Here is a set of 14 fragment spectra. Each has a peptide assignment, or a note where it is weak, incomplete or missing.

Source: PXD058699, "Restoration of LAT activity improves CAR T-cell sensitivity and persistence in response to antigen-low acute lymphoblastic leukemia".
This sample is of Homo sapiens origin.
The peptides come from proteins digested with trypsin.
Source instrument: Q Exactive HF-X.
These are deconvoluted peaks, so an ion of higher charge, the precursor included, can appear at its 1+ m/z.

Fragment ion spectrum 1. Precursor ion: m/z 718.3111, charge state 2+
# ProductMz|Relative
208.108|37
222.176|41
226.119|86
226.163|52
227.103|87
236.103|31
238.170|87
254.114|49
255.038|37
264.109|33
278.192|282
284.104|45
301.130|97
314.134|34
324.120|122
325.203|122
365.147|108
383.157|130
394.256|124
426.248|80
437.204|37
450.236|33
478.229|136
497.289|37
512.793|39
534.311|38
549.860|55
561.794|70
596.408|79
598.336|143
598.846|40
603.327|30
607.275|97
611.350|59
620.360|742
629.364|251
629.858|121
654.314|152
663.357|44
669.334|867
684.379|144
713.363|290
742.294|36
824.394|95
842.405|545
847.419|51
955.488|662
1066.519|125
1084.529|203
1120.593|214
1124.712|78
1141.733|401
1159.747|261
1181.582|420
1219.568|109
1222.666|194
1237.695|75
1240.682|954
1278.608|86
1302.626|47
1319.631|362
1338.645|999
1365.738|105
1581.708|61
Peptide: SS(+79.97)PELEDTATSSK(+4.03) 0.65 or S(+79.97)SPELEDTATSSK(+4.03) 0.35
The site of the modification is ambiguous.
Source protein: Proliferation marker protein Ki-67 (MKI67, P46013)
Protein's organism: Homo sapiens
Matched peaks, assuming the first: 955.488 -> y9; 842.405 -> y8; 1181.582 -> y11; 713.363 -> y7; 1084.529 -> y10; 598.336 -> y6; 383.157 -> b4-H3PO4; 1066.519 -> y10-H2O; 325.203 -> y3; 824.394 -> y8-H2O; 238.170 -> y2; 426.248 -> y4; 254.114 -> b3-H3PO4; 497.289 -> y5; 255.038 -> b2

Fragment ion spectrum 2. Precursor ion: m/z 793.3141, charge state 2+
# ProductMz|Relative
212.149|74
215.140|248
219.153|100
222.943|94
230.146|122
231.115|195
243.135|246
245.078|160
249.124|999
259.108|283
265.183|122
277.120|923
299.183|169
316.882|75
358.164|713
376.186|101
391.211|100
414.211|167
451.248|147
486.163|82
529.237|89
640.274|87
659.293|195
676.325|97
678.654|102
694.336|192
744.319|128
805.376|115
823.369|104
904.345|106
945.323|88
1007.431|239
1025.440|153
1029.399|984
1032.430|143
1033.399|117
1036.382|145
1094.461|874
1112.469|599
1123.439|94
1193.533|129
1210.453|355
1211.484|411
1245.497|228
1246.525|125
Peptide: EFVSSDES(+79.97)SSGENK(+4.03) 0.45 or EFVSSDESS(+79.97)SGENK(+4.03) 0.30 or EFVSSDESSS(+79.97)GENK(+4.03) 0.25
The site of the modification is ambiguous.
Source protein: FACT complex subunit SSRP1 (SSRP1, Q08945)
Protein's organism: Homo sapiens
Matched peaks, assuming the first: 249.124 -> a2; 277.120 -> b2; 1112.469 -> y11-H3PO4; 1210.453 -> y11; 259.108 -> b2-H2O; 694.336 -> y7-H3PO4; 1025.440 -> y10-H3PO4; 451.248 -> y4; 1036.382 -> y9; 265.183 -> y2; 376.186 -> b3

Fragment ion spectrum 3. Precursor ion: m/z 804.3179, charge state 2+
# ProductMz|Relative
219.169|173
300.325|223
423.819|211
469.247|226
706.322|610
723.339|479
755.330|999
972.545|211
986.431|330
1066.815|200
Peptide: unassigned

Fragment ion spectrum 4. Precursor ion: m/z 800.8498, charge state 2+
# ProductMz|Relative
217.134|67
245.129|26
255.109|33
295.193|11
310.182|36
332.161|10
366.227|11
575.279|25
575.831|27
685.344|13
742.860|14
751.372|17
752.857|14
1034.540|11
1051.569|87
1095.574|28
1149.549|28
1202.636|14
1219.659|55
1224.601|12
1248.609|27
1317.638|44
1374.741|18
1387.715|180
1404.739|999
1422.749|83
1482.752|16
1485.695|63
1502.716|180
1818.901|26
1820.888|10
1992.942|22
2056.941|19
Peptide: NAS(+79.97)VPNLR(+6.02)GS(+79.97)EER(+6.02) 0.90
Modifications: phosphorylation on S3, a heavy SILAC label on R8, phosphorylation on S10 and a heavy SILAC label on R13
Calculated monoisotopic mass: 1599.6846 Da
Mass error: +0.3 ppm
Explained intensity: 14%
Source protein: Mitochondrial fission regulator 1-like (MTFR1L, Q9H019)
Protein's organism: Homo sapiens
Stretches of unproven order: N1-S3, P5-E11, E12-R13
Matched peaks: 1051.569 -> y9-H3PO4; 1317.638 -> y11-H3PO4; 310.182 -> y2; 255.109 -> b3-H3PO4; 1149.549 -> y9; 1248.609 -> y10; 575.831 -> y10-H3PO4 2+; 575.279 -> y9 2+

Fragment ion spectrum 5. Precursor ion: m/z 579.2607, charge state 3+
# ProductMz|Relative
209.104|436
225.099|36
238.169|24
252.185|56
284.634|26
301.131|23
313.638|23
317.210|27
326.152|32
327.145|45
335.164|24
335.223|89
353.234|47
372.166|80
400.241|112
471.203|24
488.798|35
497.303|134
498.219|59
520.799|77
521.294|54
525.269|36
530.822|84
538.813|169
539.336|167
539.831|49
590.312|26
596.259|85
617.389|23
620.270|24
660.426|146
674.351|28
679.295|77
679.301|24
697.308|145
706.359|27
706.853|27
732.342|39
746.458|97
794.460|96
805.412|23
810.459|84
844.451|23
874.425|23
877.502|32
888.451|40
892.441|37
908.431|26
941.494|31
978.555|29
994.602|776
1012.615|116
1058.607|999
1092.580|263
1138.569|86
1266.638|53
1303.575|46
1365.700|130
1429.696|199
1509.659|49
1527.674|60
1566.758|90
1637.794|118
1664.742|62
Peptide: AHYSHTM(+15.99)PMR(+6.02)S(+79.97)PSK(+4.03) 0.95
Modifications: oxidation on M7, a heavy SILAC label on R10, phosphorylation on S11 and a SILAC label on K14
Calculated monoisotopic mass: 1734.7616 Da
Mass error: -0.8 ppm
Explained intensity: 28%
Source protein: Neuron navigator 1 (NAV1, Q8NEY1)
Protein's organism: Homo sapiens
Stretches of unproven order: S4-H5, M9-S11, S13-K14
Matched peaks: 209.104 -> b2; 1429.696 -> y12-H3PO4; 697.308 -> b6; 794.460 -> y7-H3PO4; 1566.758 -> y13-H3PO4; 335.223 -> y3; 596.259 -> b5; 372.166 -> b3; 679.295 -> b6-H2O; 1664.742 -> y13; 1527.674 -> y12; 1266.638 -> y11-H3PO4; 1509.659 -> y12-H2O; 1303.575 -> b11-H3PO4; 892.441 -> y7; 941.494 -> y8-H3PO4; 317.210 -> y3-H2O; 590.312 -> y10-H3PO4 2+; 238.169 -> y2; 471.203 -> b8 2+; 874.425 -> y7-H2O

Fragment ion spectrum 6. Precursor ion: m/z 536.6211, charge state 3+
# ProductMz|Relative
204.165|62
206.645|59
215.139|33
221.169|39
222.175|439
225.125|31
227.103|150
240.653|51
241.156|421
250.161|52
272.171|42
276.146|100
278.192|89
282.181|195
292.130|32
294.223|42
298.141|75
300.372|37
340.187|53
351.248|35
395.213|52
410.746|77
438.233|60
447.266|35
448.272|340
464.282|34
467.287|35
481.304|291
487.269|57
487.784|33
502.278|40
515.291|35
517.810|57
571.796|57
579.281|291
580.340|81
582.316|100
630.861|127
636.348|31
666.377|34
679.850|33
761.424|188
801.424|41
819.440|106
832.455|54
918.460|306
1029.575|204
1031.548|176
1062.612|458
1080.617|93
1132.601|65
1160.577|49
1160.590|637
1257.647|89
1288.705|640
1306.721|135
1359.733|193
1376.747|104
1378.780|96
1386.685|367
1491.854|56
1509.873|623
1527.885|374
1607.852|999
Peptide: R(+6.02)SR(+6.02)S(+79.97)PLELEPEAK(+4.03) 0.98
Modifications: a heavy SILAC label on R1, a heavy SILAC label on R3, phosphorylation on S4 and a SILAC label on K13
Calculated monoisotopic mass: 1606.8421 Da
Mass error: -0.4 ppm
Explained intensity: 71%
Source protein: DNA damage-binding protein 2 (DDB2, Q92466)
Protein's organism: Homo sapiens
Stretches of unproven order: R1-S2, P5-L6, A12-K13
Matched peaks: 1607.852 -> precursor; 1288.705 -> b11-H3PO4; 1160.590 -> b9; 1062.612 -> b9-H3PO4; 222.175 -> y2; 241.156 -> b4-H3PO4 2+; 1386.685 -> b11; 448.272 -> y4; 918.460 -> b7; 481.304 -> b4-H3PO4; 579.281 -> b4; 1029.575 -> y9; 1359.733 -> b12-H3PO4; 1031.548 -> b8; 227.103 -> internal EP; 630.861 -> y11-H3PO4 2+; 819.440 -> y7; 582.316 -> internal PLELE; 1257.647 -> b10; 580.340 -> b10-H3PO4 2+; 410.746 -> b7-H3PO4 2+; 298.141 -> internal PEA; 1132.601 -> a9; 204.165 -> y2-H2O; 206.645 -> b3 2+; 571.796 -> b9-H2O 2+; 340.187 -> internal PLE; 250.161 -> b2; 395.213 -> b6 2+; 801.424 -> y7-H2O; 515.291 -> y9 2+; 467.287 -> b8-H3PO4 2+; 679.850 -> y11 2+

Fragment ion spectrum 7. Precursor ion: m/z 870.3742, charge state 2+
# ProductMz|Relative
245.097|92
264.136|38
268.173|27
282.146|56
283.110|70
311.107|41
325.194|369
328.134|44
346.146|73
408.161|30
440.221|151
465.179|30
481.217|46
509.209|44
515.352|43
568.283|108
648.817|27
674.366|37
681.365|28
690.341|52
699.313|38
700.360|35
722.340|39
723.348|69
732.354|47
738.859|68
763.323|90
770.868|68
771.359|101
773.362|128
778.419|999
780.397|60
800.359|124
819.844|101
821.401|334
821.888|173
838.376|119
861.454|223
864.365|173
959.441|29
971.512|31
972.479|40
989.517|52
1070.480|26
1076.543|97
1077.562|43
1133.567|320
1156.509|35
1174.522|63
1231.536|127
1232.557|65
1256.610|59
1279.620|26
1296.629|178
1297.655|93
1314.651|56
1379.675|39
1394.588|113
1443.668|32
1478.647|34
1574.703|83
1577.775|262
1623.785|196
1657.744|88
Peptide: TPM(+15.99)YGSQT(+79.97)PLQDGSR(+6.02) 0.99
Modifications: oxidation on M3, phosphorylation on T8 and a heavy SILAC label on R15
Calculated monoisotopic mass: 1738.7329 Da
Mass error: +0.5 ppm
Explained intensity: 66%
Source protein: Transcription elongation factor SPT5 (SUPT5H, O00267)
Protein's organism: Homo sapiens
Stretches of unproven order: P2-M3, S6-Q7, S14-R15
Matched peaks: 778.419 -> y7; 325.194 -> y3; 821.401 -> precursor-H3PO4 2+; 1133.567 -> y11-H3PO4; 861.454 -> y8-H3PO4; 1296.629 -> y12-H3PO4; 864.365 -> b8-H3PO4; 440.221 -> y4; 1231.536 -> y11; 838.376 -> precursor-CH4SO 2+; 1394.588 -> y12; 568.283 -> y5; 819.844 -> y14 2+; 1076.543 -> y10-H3PO4; 245.097 -> internal PM(+15.99); 1574.703 -> y14-CH4SO; 346.146 -> b3; 770.868 -> y14-H3PO4 2+; 1174.522 -> y10; 282.146 -> b3-CH4SO; 989.517 -> y9-H3PO4; 481.217 -> a4; 509.209 -> b4; 328.134 -> b3-H2O; 311.107 -> internal M(+15.99)Y; 722.340 -> y13-H3PO4 2+; 1156.509 -> y10-H2O; 1443.668 -> y13-H3PO4; 408.161 -> internal PM(+15.99)Y; 959.441 -> y8; 681.365 -> y6; 268.173 -> y2; 648.817 -> y12-H3PO4 2+; 1070.480 -> y9-NH3

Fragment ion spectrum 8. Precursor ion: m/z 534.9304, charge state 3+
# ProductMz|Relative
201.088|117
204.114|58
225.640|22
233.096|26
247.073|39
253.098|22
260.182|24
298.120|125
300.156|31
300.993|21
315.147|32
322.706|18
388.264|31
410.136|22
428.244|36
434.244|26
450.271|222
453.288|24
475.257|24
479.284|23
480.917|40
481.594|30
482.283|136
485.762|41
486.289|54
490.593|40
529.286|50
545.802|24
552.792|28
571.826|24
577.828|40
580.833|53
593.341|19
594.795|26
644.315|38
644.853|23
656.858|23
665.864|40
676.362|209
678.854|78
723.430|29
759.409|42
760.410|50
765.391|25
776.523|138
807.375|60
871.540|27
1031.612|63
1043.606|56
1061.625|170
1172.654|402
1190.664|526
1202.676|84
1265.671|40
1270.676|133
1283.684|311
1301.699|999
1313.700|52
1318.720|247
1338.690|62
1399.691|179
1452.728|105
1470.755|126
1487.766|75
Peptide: WQES(+79.97)SEK(+4.03)R(+6.02)PGFR(+6.02) 0.75 or WQESS(+79.97)EK(+4.03)R(+6.02)PGFR(+6.02) 0.20
The site of the modification is ambiguous.
Source protein: Inactive rhomboid protein 2 (RHBDF2, Q6PJF5)
Protein's organism: Homo sapiens
Matched peaks, assuming the first: 1190.664 -> y10-H3PO4; 1318.720 -> y11-H3PO4; 1061.625 -> y9-H3PO4; 776.523 -> y6; 482.283 -> y4; 298.120 -> b2-NH3; 315.147 -> b2; 453.288 -> y7 2+; 322.706 -> y5 2+

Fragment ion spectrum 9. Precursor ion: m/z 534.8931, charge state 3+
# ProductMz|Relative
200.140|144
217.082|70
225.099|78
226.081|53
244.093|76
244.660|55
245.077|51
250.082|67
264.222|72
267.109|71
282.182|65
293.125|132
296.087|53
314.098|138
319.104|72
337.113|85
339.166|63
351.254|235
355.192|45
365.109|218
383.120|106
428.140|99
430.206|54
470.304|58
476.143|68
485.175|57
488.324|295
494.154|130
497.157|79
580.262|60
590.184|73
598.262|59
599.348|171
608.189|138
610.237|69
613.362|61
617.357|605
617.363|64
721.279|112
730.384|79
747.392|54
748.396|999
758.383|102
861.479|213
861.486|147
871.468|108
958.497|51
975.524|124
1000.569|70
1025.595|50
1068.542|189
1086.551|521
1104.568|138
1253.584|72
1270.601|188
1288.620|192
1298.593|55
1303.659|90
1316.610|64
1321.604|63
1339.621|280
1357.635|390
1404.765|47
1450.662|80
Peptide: ESS(+79.97)DENLMEHSLK(+4.03) 0.75 or ES(+79.97)SDENLMEHSLK(+4.03) 0.20
The site of the modification is ambiguous.
Source protein: Bone morphogenetic protein receptor type-2 (BMPR2, Q13873)
Protein's organism: Homo sapiens
Matched peaks, assuming the first: 748.396 -> y6; 617.357 -> y5; 1086.551 -> y9-H2O; 351.254 -> y3; 861.479 -> y7; 1288.620 -> y11-H3PO4; 599.348 -> y5-H2O; 1104.568 -> y9; 975.524 -> y8; 730.384 -> y6-H2O; 225.099 -> internal HS; 244.093 -> internal EN; 264.222 -> y2; 267.109 -> internal EH; 217.082 -> b2; 470.304 -> y4-H2O; 244.660 -> y4 2+; 226.081 -> internal EN-H2O; 958.497 -> y8-NH3; 245.077 -> internal DE

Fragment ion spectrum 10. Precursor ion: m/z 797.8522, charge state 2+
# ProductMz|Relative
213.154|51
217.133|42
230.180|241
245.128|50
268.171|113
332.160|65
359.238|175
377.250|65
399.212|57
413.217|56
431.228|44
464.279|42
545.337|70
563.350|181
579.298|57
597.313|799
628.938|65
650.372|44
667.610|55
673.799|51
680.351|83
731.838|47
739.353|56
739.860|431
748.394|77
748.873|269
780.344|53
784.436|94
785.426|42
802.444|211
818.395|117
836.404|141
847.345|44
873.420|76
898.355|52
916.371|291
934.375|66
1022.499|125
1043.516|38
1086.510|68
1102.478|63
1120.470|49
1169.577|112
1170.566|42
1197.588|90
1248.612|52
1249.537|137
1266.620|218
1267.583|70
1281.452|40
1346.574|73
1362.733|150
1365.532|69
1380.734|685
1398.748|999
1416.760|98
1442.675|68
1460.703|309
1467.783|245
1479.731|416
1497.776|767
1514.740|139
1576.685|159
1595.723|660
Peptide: K(+4.03)PFSVSS(+79.97)T(+79.97)PTMSR(+6.02) 0.90 or K(+4.03)PFSVS(+79.97)ST(+79.97)PTMSR(+6.02) 0.05
The site of the modification is ambiguous.
Modifications: a SILAC label on K1, phosphorylation on S7, phosphorylation on T8 and a heavy SILAC label on R13
Calculated monoisotopic mass: 1593.6908 Da
Mass error: -0.6 ppm
Explained intensity: 25%
Source protein: TATA element modulatory factor (TMF1, P82094)
Protein's organism: Homo sapiens
Stretches of unproven order: K1-P2, S7-T8, P9-T10, S12-R13
Matched peaks, assuming the first: 597.313 -> y5; 748.873 -> precursor-H3PO4 2+; 230.180 -> b2; 563.350 -> b5; 359.238 -> b3-H2O; 268.171 -> y2; 680.351 -> y6-H3PO4; 545.337 -> b5-H2O; 1365.532 -> y11; 934.375 -> y8-H3PO4; 332.160 -> internal PFS; 377.250 -> b3; 579.298 -> y5-H2O; 399.212 -> y3; 213.154 -> b2-NH3; 1120.470 -> y10-H3PO4; 650.372 -> b6; 847.345 -> y7-H3PO4; 431.228 -> internal PFSV; 464.279 -> b4

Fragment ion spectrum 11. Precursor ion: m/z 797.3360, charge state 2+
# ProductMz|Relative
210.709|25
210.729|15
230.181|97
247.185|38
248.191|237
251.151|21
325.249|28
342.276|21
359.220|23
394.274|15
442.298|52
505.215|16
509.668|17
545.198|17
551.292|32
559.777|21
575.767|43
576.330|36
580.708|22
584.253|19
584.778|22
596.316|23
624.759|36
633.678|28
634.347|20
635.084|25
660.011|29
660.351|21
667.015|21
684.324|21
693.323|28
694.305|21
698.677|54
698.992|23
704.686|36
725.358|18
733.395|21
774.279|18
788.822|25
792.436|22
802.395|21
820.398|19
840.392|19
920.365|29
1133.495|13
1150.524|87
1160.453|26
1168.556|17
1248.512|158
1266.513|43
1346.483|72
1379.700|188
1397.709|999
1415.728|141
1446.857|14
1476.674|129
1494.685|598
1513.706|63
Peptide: R(+6.02)R(+6.02)S(+79.97)S(+79.97)DEDAAGEPK(+4.03) 0.99
Modifications: a heavy SILAC label on R1, a heavy SILAC label on R2, phosphorylation on S3, phosphorylation on S4 and a SILAC label on K13
Calculated monoisotopic mass: 1592.6574 Da
Mass error: +0.1 ppm
Explained intensity: 22%
Source protein: DNA-directed RNA polymerase III subunit RPC3 (POLR3C, Q9BUI4)
Protein's organism: Homo sapiens
Stretches of unproven order: S3-D5, E6-D7, G10-E11, P12-K13
Matched peaks: 248.191 -> y2; 1248.512 -> b11-H3PO4; 230.181 -> y2-H2O; 1346.483 -> b11; 576.330 -> y6; 624.759 -> b11-H3PO4 2+; 920.365 -> b7-H3PO4; 325.249 -> b2; 788.822 -> precursor-NH3 2+; 359.220 -> y3-H2O; 580.708 -> b9 2+; 802.395 -> y8-H2O; 820.398 -> y8; 774.279 -> b5; 509.668 -> b7 2+; 545.198 -> b8 2+; 394.274 -> b3-H3PO4

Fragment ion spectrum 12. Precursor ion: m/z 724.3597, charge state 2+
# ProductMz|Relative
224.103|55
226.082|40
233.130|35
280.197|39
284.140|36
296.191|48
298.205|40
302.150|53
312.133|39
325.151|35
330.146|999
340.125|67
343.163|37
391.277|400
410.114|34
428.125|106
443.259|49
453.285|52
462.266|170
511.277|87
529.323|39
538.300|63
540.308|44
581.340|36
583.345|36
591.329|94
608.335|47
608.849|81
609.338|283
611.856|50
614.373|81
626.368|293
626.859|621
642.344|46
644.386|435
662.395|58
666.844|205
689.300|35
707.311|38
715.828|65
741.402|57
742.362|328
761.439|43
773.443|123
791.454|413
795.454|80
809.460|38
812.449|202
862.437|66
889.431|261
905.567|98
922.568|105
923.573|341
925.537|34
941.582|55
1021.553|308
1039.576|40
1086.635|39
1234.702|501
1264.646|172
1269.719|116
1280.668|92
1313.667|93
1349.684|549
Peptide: LS(+79.97)QNIAVQTDFK(+4.03) 0.85
Modifications: phosphorylation on S2 and a SILAC label on K12
Calculated monoisotopic mass: 1446.7058 Da
Mass error: -0.6 ppm
Explained intensity: 14%
Source protein: RING finger protein 214 (RNF214, Q8ND24)
Protein's organism: Homo sapiens
Stretches of unproven order: L1-Q3, Q8-D10, F11-K12
Matched peaks: 1021.553 -> y9-H2O; 609.338 -> b6-H3PO4; 812.449 -> y7; 511.277 -> y9-H2O 2+; 538.300 -> b5-H3PO4; 741.402 -> y6; 642.344 -> y5; 298.205 -> y2; 1039.576 -> y9; 280.197 -> y2-H2O; 707.311 -> b6; 689.300 -> b6-H2O; 925.537 -> y8

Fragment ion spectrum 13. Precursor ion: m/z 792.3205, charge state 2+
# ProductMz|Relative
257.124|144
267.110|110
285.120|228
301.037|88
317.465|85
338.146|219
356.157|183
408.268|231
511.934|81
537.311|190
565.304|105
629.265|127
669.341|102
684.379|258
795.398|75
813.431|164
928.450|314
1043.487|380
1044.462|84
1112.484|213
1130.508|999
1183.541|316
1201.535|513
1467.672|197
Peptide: GS(+79.97)GTASDDEFENLR(+6.02) 0.90 or GSGT(+79.97)ASDDEFENLR(+6.02) 0.10
The site of the modification is ambiguous.
Modifications: phosphorylation on S2 and a heavy SILAC label on R14
Calculated monoisotopic mass: 1582.6244 Da
Mass error: +1.3 ppm
Explained intensity: 70%
Source protein: E3 ubiquitin-protein ligase HUWE1 (HUWE1, Q7Z6Z7)
Protein's organism: Homo sapiens
Stretches of unproven order: G1-T4, N12-R14
Matched peaks, assuming the first: 1130.508 -> y9; 1201.535 -> y10; 1043.487 -> y8; 1183.541 -> y10-H2O; 928.450 -> y7; 684.379 -> y5; 408.268 -> y3; 285.120 -> b4-H3PO4; 537.311 -> y4; 356.157 -> b5-H3PO4; 813.431 -> y6

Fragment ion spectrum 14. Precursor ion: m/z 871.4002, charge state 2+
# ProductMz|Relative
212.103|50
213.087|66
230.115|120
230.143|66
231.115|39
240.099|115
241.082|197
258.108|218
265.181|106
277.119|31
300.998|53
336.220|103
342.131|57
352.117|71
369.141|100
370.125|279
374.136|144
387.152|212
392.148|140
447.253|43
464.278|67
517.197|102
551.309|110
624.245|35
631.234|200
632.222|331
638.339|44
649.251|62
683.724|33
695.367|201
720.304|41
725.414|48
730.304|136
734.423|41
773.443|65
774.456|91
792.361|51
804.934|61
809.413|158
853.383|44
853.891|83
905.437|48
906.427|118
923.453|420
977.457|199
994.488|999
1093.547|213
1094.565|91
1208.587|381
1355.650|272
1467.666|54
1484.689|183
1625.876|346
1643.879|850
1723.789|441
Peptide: QEEFDVANNGSSQANK(+4.03) 0.99
Modifications: a SILAC label on K16
Calculated monoisotopic mass: 1740.7853 Da
Mass error: +0.3 ppm
Explained intensity: 69%
Source protein: Tripeptidyl-peptidase 2 (TPP2, P29144)
Protein's organism: Homo sapiens
Stretches of unproven order: Q1-E2, N15-K16
Matched peaks: 994.488 -> y10; 923.453 -> y9; 1208.587 -> y12; 632.222 -> b5-NH3; 370.125 -> b3-NH3; 1355.650 -> y13; 258.108 -> b2; 1093.547 -> y11; 387.152 -> b3; 695.367 -> y7; 631.234 -> b5-H2O; 977.457 -> y10-NH3; 241.082 -> b2-NH3; 1484.689 -> y14; 809.413 -> y8; 374.136 -> internal EFD-H2O; 392.148 -> internal EFD; 730.304 -> b6-H2O; 230.115 -> a2; 906.427 -> y9-NH3; 240.099 -> b2-H2O; 551.309 -> y5; 265.181 -> y2; 336.220 -> y3; 517.197 -> b4-NH3; 369.141 -> b3-H2O; 464.278 -> y4; 649.251 -> b5; 1467.666 -> y14-NH3; 905.437 -> y9-H2O; 638.339 -> y6; 447.253 -> y4-NH3; 277.119 -> internal EF